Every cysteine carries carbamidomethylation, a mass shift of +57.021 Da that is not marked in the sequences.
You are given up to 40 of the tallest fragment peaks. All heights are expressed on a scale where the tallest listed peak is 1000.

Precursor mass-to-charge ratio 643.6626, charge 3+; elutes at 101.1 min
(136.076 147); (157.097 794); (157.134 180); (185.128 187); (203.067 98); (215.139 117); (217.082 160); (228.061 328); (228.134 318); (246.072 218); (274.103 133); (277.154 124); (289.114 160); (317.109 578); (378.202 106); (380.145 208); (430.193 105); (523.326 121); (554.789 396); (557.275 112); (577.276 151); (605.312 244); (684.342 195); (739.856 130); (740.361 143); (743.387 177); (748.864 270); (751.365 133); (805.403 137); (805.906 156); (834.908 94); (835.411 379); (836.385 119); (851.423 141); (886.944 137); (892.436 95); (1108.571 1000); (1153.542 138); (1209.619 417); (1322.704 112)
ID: (+43.01)-LASEYLTPEEMVTFKK (confidence 90%)
Mods: carbamylation on the N-terminus | Elemental formula: C87H137N19O28S | Precursor mass error: +3.0 ppm | Explained intensity: 53% | Backbone bonds with an ion: 7 of 15 | Source protein: U4/U6.U5 tri-snRNP-associated protein 1 (SART1, O43290) | Location: 386-401 | Protein's organism: Homo sapiens
Assignments:
136.08: imm Y
157.10: b1+
215.14: int. LT
217.08: int. SE
228.13: b2+
277.15: int. YL
378.20: int. YLT
380.15: int. SEY
523.33: y4+
554.79: y9++
605.31: y10++
743.39: y12++
851.42: y14++
886.94: y15++
1108.57: y9+
1209.62: y10+
1322.70: y11+

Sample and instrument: Derived from Homo sapiens. Experimental condition: strain: U2OS; treatment: hydroxyurea; time: 24 h; extract: His10-SUMO-2 conjugate purification (denaturing). The proteins had been digested by trypsin. Tandem mass spectra were obtained by HCD.